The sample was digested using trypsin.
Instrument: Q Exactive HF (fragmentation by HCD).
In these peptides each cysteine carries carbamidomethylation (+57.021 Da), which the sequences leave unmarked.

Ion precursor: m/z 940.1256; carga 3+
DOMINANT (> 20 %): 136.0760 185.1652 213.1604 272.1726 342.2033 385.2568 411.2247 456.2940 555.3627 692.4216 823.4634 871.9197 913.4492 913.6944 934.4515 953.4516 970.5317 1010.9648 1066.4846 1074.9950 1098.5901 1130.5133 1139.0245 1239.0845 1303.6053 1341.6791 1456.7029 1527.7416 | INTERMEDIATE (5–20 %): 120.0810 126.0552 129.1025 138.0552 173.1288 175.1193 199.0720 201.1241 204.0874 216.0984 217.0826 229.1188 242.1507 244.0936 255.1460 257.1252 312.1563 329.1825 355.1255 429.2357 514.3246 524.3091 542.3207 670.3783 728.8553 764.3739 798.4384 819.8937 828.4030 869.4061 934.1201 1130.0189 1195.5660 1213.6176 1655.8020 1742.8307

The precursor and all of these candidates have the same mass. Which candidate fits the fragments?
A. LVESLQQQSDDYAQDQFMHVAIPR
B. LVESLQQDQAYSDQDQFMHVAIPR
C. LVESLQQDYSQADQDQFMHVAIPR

LVESLQQDYSQADQDQFMHVAIPR, listed as C.

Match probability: 0.99
Assignments: {"120.0810": "imm. F", "136.0760": "imm. Y", "173.1288": "SL-CO internal", "175.1193": "y(1)", "185.1652": "a(2)", "199.0720": "ES-H2O internal", "201.1241": "SL internal", "213.1604": "b(2)", "216.0984": "SQ internal", "217.0826": "ES internal", "229.1188": "VE internal", "242.1507": "LQ internal", "244.0936": "QD internal", "255.1460": "y(2)-NH3", "257.1252": "QQ internal", "272.1726": "y(2)", "329.1825": "SLQ internal", "342.2033": "b(3)", "385.2568": "y(3)", "411.2247": "b(4)-H2O", "429.2357": "b(4)", "456.2940": "y(4)", "514.3246": "a(5)", "524.3091": "b(5)-H2O", "542.3207": "b(5)", "555.3627": "y(5)", "670.3783": "b(6)", "692.4216": "y(6)", "728.8553": "y(12)(2+)", "764.3739": "y(13)(2+)", "798.4384": "b(7)", "819.8937": "y(14)-NH3(2+)", "823.4634": "y(7)", "828.4030": "y(14)(2+)", "869.4061": "y(22)(3+)", "871.9197": "y(15)(2+)", "934.1201": "precursor-H2O(3+)", "934.4515": "precursor-NH3(3+)", "953.4516": "y(16)(2+)", "970.5317": "y(8)", "1010.9648": "y(17)(2+)", "1066.4846": "y(18)-NH3(2+)", "1074.9950": "y(18)(2+)", "1098.5901": "y(9)", "1130.0189": "y(19)-H2O(2+)", "1130.5133": "y(19)-NH3(2+)", "1139.0245": "y(19)(2+)", "1195.5660": "y(20)(2+)", "1213.6176": "y(10)", "1239.0845": "y(21)(2+)", "1303.6053": "y(22)(2+)", "1341.6791": "y(11)", "1456.7029": "y(12)", "1527.7416": "y(13)", "1655.8020": "y(14)", "1742.8307": "y(15)"}